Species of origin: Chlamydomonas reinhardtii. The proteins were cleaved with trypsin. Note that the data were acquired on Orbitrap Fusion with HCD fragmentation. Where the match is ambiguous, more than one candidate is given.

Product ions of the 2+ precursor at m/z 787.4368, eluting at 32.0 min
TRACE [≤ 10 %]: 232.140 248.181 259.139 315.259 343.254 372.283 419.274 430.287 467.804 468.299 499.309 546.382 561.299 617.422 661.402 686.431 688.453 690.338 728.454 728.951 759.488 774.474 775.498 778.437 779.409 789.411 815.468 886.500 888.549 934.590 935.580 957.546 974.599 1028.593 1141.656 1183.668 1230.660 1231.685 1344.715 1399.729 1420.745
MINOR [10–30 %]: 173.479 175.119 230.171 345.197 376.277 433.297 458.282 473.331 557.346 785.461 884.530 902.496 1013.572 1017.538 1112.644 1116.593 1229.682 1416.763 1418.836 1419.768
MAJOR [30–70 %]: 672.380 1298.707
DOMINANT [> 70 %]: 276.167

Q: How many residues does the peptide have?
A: A total of 12 residues.

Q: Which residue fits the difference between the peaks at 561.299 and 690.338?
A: Subtraction gives 129.039, which matches the residue mass of glutamate (E) (129.043).

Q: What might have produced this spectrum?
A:
#1 (+229.16)-DIVDLVEVADTR: 0.99

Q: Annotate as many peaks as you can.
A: 276.17 y2, 1298.71 b10, 672.38 b4, 1013.57 b7, 902.50 y8, 785.46 b5, 230.17 whole tag, 345.20 b1, 884.53 b6, 458.28 b2, 1116.59 y10, 1112.64 b8, 175.12 y1, 557.35 b3, 1229.68 y11, 561.30 y5, 430.29 a2, 778.44 p-H2O++, 1183.67 b9, 789.41 y7, 259.14 y2-NH3, 690.34 y6

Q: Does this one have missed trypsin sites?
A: The peptide contains none.

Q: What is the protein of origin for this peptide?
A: Uncharacterized protein (CHLRE_06g278125v5, A0A2K3DNX1), residues 1216 to 1227 (not unique: other genes encoding it, 1).

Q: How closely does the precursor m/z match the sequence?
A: The calculated m/z comes out at 787.4354, for an error of +1.8 ppm.